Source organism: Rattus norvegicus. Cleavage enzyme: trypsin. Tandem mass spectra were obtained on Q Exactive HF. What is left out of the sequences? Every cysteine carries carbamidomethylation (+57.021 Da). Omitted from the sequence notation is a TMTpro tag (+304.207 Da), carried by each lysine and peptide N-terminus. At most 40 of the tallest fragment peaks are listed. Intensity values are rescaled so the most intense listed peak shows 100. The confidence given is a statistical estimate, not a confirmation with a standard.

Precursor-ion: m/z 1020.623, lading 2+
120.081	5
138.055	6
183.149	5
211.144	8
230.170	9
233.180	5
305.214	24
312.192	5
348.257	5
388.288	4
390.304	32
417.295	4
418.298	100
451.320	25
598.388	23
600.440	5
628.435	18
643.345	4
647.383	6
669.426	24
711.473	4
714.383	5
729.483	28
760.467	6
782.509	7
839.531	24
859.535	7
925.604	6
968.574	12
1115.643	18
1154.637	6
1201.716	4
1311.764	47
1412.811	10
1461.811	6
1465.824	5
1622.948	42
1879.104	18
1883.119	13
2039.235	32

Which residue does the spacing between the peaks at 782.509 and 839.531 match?
The match is glycine (G): gap 57.022, residue mass 57.021.

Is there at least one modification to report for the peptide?
No.

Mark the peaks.
  120.081 immonium F
  183.149 PL-CO internal
  211.144 PL internal
  305.214 whole tag
  312.192 PLT internal
  390.304 a1
  418.298 b1
  451.320 y1
  598.388 y2
  600.440 a3
  628.435 b3
  643.345 PVFEGL internal
  647.383 y9-H2O++
  669.426 y3
  711.473 b4-H2O
  729.483 b4
  782.509 y4
  839.531 y5
  925.604 b6
  968.574 y6
  1115.643 y7
  1201.716 b8
  1311.764 y9
  1412.811 y10
  1622.948 y12

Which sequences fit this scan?
LPLTPVFEGLAFK
Match confidence: firm, 99%

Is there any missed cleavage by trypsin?
Zero missed sites.